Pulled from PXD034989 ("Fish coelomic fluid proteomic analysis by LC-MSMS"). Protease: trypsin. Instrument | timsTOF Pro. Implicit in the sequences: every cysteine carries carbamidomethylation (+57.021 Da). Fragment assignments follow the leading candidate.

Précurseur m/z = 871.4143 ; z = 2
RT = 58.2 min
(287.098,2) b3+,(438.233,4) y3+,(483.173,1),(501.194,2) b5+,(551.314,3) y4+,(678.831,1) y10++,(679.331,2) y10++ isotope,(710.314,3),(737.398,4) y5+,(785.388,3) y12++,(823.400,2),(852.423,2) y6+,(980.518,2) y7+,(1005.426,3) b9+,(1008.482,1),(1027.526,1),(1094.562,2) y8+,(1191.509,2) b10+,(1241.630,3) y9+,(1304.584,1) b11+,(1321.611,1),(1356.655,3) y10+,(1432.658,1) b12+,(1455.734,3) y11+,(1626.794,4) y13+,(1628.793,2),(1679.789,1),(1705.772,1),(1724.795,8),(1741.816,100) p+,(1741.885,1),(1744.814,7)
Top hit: DGNVDFNKDWIQYK
How sure: 0.99
Not ruled out: -
Mass error: +1.9 ppm
Explained intensity: 82%
Measured neutral mass: 1740.814 Da